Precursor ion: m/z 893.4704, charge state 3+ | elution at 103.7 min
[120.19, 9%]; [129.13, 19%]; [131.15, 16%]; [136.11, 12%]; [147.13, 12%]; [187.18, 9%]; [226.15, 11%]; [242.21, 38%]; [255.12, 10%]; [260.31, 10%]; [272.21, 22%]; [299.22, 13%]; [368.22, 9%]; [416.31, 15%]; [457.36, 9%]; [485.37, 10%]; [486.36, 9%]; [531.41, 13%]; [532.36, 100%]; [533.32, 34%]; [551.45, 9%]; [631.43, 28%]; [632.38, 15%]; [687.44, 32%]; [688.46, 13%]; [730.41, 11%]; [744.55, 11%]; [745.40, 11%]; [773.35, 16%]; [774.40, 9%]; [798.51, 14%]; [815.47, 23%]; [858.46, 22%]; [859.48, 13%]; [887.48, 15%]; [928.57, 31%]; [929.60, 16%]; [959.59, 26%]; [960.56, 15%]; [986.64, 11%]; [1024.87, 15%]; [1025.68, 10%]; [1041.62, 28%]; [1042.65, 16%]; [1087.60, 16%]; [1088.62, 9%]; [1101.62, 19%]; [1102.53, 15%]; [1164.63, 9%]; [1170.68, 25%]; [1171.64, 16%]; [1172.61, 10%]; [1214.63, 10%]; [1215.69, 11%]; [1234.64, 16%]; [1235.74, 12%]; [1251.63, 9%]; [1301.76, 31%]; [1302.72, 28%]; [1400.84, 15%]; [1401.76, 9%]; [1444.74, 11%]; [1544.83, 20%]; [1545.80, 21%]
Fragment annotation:
m/z 120.19: immonium F
m/z 136.11: immonium Y
m/z 242.21: a2+
m/z 272.21: y2+
m/z 532.36: y4+ or b4+
m/z 551.45: b10++
m/z 631.43: y5+
m/z 632.38: y5+ iso1
m/z 744.55: y6+
m/z 773.35: b7+
m/z 774.40: b7+ iso1
m/z 858.46: y7+
m/z 859.48: y7+ iso1
m/z 887.48: b8+
m/z 959.59: y8+
m/z 960.56: y8+ iso1
m/z 986.64: b9+
m/z 1024.87: b18++
m/z 1087.60: y9+
m/z 1088.62: y9+ iso1
m/z 1101.62: b10+
m/z 1102.53: b10+ iso1
m/z 1214.63: b11+
m/z 1234.64: y10+
m/z 1235.74: y10+ iso1
m/z 1444.74: b13+
Assignment: LRFDGALNVDLTEFQTNLVPYPR
Match probability: 0.99
Chemical formula: C122H188N32O36
Specificity: one end was not made by the enzyme
Order not fixed by the main ion series: L1-L7, T12-E13, V19-Y21, P22-R23

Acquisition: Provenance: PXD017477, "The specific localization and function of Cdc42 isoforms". The biological material was derived from Homo sapiens. Sample conditions: strain: HEK; material: cell lysate; extract: GFP-Trap immunoprecipitation, on-bead trypsin/LysC digest; time: 2 days after transfection. Enzymatic digestion was performed using trypsin. Acquired on Orbitrap Fusion with HCD. Fragment tolerance: 0.5 m/z.